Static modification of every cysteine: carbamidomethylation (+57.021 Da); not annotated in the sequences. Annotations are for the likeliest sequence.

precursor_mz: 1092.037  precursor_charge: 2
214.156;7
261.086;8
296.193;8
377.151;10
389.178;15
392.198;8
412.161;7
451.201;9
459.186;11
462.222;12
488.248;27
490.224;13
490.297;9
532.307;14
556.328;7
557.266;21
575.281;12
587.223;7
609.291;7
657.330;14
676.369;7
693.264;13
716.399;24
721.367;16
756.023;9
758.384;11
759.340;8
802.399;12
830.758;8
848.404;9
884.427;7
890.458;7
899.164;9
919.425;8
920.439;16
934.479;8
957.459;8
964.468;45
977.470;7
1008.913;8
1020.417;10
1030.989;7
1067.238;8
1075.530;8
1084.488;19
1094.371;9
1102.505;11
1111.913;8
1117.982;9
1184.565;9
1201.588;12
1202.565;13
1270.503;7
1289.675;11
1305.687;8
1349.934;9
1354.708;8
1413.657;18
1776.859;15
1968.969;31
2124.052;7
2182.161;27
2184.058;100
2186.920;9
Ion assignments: y7 at 721.367; y13 at 1413.657; y18 at 1968.969; b6 at 657.330
Putative peptide: DVPITMIYGANTWIDTSTGK
Confidence: uncertain, 60%
Runners-up: none of these, uncertain, 40%
Observed mass: 2182.059 Da

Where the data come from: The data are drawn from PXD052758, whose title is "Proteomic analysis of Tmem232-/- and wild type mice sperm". Species of origin: Mus musculus. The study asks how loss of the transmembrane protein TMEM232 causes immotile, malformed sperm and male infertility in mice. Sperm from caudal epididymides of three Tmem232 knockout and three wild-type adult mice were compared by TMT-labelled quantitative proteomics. Conditions of this sample: material: sperm from caudal epididymis; time: 8 weeks old; multiplexed genotypes: Tmem232 knockout and wild type. Proteolytic enzyme: trypsin. Tandem mass spectra were obtained on timsTOF Pro. The software merged each recognised isotope cluster into one peak at charge 1.